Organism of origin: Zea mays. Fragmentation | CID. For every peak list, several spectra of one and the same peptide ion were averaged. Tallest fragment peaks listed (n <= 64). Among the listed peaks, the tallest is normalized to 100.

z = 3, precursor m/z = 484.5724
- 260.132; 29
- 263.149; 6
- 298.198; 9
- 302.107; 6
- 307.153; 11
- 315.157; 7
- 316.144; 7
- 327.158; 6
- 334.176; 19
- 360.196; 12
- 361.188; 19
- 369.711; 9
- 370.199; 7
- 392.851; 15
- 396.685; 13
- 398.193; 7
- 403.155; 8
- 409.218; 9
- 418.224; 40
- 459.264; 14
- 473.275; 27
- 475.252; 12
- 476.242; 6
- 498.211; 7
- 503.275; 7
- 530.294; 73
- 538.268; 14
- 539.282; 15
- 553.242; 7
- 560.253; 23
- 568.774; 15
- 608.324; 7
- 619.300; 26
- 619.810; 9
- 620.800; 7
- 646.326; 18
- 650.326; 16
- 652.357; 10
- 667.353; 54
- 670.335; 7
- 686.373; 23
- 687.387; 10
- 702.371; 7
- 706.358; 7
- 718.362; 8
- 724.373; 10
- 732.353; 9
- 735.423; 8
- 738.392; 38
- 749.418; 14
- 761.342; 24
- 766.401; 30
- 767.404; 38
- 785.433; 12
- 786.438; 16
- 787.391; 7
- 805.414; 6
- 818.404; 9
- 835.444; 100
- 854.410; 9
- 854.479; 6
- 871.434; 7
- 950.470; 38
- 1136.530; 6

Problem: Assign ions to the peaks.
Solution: 835.444 y8, 530.294 y5, 667.353 y6, 418.224 y8++, 950.470 y9, 738.392 y7, 473.275 y4, 619.300 y11++, 560.253 y10-NH3++, 361.188 y7-NH3++, 334.176 y6++, 650.326 y6-NH3, 568.774 y10++, 360.196 y3, 818.404 y8-NH3, 619.810 y11++ iso1, 403.155 int TWD, 316.144 b3, 302.107 int WD, 1136.530 y10

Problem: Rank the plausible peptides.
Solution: DVTWDPAHGLNAR
Match confidence: near certain, 99%
Other candidates: none in contention

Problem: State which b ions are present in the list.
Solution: b3.

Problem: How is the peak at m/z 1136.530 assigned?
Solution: m/z 1136.530 is identified as y10, representing the last 10 residues (WDPAHGLNAR), charge 1+.

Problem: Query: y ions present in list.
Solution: y3, y4, y5, y6, y7, y8, y9, y10 and y11.

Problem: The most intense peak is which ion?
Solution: You are looking at y8 at m/z 835.444, which corresponds to the last 8 residues (PAHGLNAR), charge 1+.